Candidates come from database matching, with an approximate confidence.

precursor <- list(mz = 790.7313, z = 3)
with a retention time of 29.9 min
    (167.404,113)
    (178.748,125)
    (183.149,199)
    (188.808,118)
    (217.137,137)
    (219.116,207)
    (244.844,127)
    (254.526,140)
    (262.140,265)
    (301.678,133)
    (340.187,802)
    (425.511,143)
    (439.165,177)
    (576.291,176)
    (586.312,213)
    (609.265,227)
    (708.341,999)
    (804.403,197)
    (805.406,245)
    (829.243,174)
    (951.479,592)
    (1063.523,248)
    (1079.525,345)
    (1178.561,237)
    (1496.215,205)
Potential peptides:
#1 M(ox)YQGIVPIEMLQFDISNLKD - 0.99
Chemical formula: C106H168N24O33S2
Calculated monoisotopic mass: 2369.1647 Da
Error: +3.1 ppm
Share of listed intensity explained: 65%
Measured neutral mass: 2369.172 Da
Order taken from the database: M1-Q3, G4-I5, I8-M10, D14-I15, S16-L18, K19-D20
Peak assignments:
| m/z | ion |
|---|---|
| 708.341 | b6+ |
| 340.187 | internal PIE |
| 951.479 | y8+ |
| 1079.525 | y9+ |
| 262.140 | y2+ |
| 805.406 | b7+ |
| 1178.561 | b10+ |
| 609.265 | b5+ |
| 804.403 | y7+ |
| 439.165 | b3+ |
| 576.291 | y5+ |

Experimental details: Sample conditions: organism: Helicobacter pylori. Digestion of the proteins employed trypsin.